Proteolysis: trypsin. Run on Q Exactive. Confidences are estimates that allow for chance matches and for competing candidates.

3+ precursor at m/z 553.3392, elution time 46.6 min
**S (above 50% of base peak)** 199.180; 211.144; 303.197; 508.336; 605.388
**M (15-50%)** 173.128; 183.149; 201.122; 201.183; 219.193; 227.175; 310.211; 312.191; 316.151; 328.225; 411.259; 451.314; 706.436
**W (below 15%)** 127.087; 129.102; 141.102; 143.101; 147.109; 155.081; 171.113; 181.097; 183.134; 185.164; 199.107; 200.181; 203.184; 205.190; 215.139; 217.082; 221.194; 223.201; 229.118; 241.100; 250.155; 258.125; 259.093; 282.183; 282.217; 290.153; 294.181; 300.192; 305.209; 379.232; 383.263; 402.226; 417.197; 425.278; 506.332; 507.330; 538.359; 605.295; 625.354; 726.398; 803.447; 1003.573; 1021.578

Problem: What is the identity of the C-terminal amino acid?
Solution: The residue is lysine (K).

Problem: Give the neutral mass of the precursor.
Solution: Using (m/z − 1.00728) × 3, the mass is 1656.996 Da.

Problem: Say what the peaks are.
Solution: {"y1 +K(itraq8)": 451.314, "y2 +G": 508.336, "y3 +P": 605.388, "y3^2+": 303.197, "y4 +T": 706.436, "y7 +SLD": 1021.578, "b2 +IL": 227.175, "b3 +T": 328.225, "b4 +P": 425.278, "b5 +L": 538.359, "y5-H2O": 803.447, "y5-H2O^2+": 402.226, "y7-H2O": 1003.573, "b3-H2O": 310.211, "a2": 199.180, "internal-PG-CO": 127.087, "internal-PG": 155.081, "internal-TP-CO": 171.113, "internal-SL-CO": 173.128, "internal-TP-H2O": 181.097, "internal-PL-CO": 183.149, "internal-TP": 199.107, "internal-SL": 201.122, "internal-PL": 211.144, "internal-LT": 215.139, "internal-DT": 217.082, "internal-LD": 229.118, "internal-LTP-H2O": 294.181, "internal-LVS": 300.192, "internal-LTP": 312.191, "internal-SLD": 316.151, "internal-TPLV": 411.259, "internal-SLDT": 417.197, "internal-PLVSLD": 625.354, "cleaved tag": 305.209, "a2 isotope": 200.181}

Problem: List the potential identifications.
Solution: ILTPLVSLDTPGK(itraq8) [99%]

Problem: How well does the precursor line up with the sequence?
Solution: The computed m/z is 553.3396; the error is therefore -0.7 ppm.

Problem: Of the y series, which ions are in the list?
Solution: y1, y2, y3, y4 and y7.

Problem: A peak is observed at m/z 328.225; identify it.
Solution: The ion observed at m/z 328.225 is b3. It represents the first 3 residues (ILT), charge 1+.